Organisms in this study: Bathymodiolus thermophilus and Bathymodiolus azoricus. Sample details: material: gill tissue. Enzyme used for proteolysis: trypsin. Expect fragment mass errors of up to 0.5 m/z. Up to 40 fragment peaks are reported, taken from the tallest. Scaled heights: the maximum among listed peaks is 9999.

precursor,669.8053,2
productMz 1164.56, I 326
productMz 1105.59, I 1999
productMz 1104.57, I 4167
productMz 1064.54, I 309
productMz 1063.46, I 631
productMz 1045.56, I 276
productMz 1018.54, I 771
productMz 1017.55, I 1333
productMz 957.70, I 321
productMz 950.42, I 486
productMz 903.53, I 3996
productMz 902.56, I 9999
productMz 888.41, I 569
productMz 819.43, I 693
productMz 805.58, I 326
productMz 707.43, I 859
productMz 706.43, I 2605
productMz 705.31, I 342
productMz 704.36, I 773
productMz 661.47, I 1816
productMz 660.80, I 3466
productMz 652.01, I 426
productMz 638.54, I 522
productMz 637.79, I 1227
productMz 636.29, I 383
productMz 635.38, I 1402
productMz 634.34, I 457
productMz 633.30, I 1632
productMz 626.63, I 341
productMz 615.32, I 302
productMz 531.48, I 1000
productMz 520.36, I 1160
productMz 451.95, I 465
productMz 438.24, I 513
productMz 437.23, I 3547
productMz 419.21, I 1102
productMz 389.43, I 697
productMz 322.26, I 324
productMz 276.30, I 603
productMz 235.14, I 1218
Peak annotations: {"235.14": "b2+", "276.30": "y2+", "322.26": "b3+", "389.43": "y3+", "419.21": "b4-H2O+", "437.23": "b4+", "438.24": "b4+ M+1", "451.95": "y8++", "520.36": "y4+", "615.32": "b6-H2O+", "633.30": "b6+", "634.34": "b6+ M+1", "635.38": "y5+", "636.29": "y5+ M+1", "660.80": "prec-H2O++", "704.36": "b7+", "705.31": "b7+ M+1", "706.43": "y6+", "707.43": "y6+ M+1", "805.58": "y7+", "819.43": "b8+", "902.56": "y8+", "903.53": "y8+ M+1", "950.42": "b9+", "1017.55": "y9+", "1018.54": "y9+ M+1", "1045.56": "b10-H2O+", "1063.46": "b10+", "1064.54": "b10+ M+1", "1104.57": "y10+", "1105.59": "y10+ M+1", "1164.56": "b11+"}
Possible sequences:
* SM[Oxidation]SDPVADMLTR, confident
Modified residues: oxidation on M2
Molecular formula: C53H91N15O21S2
Calculated monoisotopic mass: 1337.5955 Da
Explained intensity: 88%
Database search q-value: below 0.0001
Order not shown by the fragments: S1-M2